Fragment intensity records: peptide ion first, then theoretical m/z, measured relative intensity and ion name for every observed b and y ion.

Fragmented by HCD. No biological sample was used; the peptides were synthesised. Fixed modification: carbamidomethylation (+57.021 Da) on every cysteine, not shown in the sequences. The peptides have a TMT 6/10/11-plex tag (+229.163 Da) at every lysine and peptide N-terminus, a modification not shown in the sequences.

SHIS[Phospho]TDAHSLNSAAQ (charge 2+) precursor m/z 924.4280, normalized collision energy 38
147.0764	62	y1
218.1135	40	y2
317.2022	59	b1
376.1827	11	y4
454.2611	100	b2
490.2256	12	y5
567.3452	94	b3
579.7607	49	b8^2
623.2767	40	b9^2
679.8188	22	b10^2
736.8403	44	b11^2
780.3563	18	b12^2
827.4006	26	y8
950.4182	30	b6
1021.4553	25	b7

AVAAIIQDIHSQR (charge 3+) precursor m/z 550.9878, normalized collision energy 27
175.1190	5	y1
264.1379	16	y4^2
301.2073	1	b1
303.1775	4	y2
320.6799	20	y5^2
378.1934	8	y6^2
390.2096	27	y3
400.2757	2	b2
442.2227	17	y7^2
471.3128	7	b3
498.7647	25	y8^2
527.2685	43	y4
542.3500	59	b4
555.3067	3	y9^2
631.3770	14	b10^2
640.3525	17	y5
655.4340	100	b5
674.8929	4	b11^2
675.8781	1	y12^2
738.9222	3	b12^2
755.3795	37	y6
768.5181	24	b6
883.4380	39	y7
896.5767	2	b7
996.5221	10	y8
1011.6036	13	b8
1124.6876	5	b9

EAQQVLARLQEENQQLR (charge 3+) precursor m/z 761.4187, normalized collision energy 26
175.1190	100	y1
288.2030	11	y2
359.2128	46	b1
416.2616	7	y3
430.2499	21	b2
544.3202	7	y4
558.3085	50	b3
563.3325	36	b8^2
619.8746	11	b9^2
657.3497	7	y10^2
658.3631	43	y5
683.9039	29	b10^2
686.3671	61	b4
692.8682	11	y11^2
748.4252	50	b11^2
749.4102	21	y12^2
785.4355	79	b5
787.4057	50	y6
798.9445	29	y13^2
812.9464	57	b12^2
862.9738	18	y14^2
869.9679	54	b13^2
898.5195	25	b6
916.4483	32	y7
927.0031	25	y15^2
933.9972	50	b14^2
962.5216	93	y16^2
969.5566	14	b7
998.0265	64	b15^2
1044.5068	36	y8
1054.5685	50	b16^2
1157.5909	50	y9
1366.8004	39	b10

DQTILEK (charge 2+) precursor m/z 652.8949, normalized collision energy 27
345.1971	100	b1
376.2757	100	y1
473.2557	43	b2
505.3183	48	y2
574.3034	52	b3
618.4024	99	y3
687.3875	79	b4
731.4865	33	y4
800.4716	61	b5
832.5341	32	y5
929.5141	71	b6
960.5927	58	y6

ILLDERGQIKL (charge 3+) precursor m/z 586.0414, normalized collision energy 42
132.1019	2	y1
343.2543	36	b1
456.3383	31	b2
472.3161	17	y6^2
485.3002	4	b6^2
489.3598	27	y2
513.8109	1	b7^2
536.8375	100	y7^2
569.4224	14	b3
577.8402	2	b8^2
594.3509	2	y8^2
602.4438	12	y3
634.3822	1	b9^2
650.8929	5	y9^2
684.4493	59	b4
707.4350	11	y10^2
730.5024	3	y4
787.5239	13	y5
813.4919	6	b5

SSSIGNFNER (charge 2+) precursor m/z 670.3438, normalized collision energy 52
175.1190	100	y1
304.1616	11	y2
317.2022	34	b1
340.1616	2	y5^2
404.2343	36	b2
418.2045	5	y3
491.2663	76	b3
565.2729	3	y4
604.3503	14	b4
661.3718	26	b5
736.3373	4	y6
775.4147	16	b6
849.4213	1	y7
936.4534	1	y8